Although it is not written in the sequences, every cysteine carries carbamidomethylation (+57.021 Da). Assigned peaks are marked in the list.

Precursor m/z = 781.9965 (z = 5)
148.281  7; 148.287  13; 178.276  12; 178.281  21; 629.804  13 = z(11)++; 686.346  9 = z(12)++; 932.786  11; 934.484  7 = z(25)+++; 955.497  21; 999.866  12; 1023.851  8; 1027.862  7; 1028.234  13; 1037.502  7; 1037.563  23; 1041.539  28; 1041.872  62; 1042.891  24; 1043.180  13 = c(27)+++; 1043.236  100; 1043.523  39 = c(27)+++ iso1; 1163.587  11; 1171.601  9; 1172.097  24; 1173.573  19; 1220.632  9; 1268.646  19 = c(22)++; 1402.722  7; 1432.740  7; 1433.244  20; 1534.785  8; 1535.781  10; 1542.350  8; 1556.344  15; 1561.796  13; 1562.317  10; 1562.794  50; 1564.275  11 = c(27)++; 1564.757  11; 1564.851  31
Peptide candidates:
1. SHIPEQLM[Oxidation]HIYSQPIAILQTSDLFSM[Oxidation]PEQLHAAK [60%]
Neutral mass: 3904.946 Da

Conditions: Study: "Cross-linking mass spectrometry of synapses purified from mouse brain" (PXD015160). Species: Mus musculus. The proteins underwent trypsin digestion. Mass spectrometer: LTQ Orbitrap. Fragmentation method: ETD.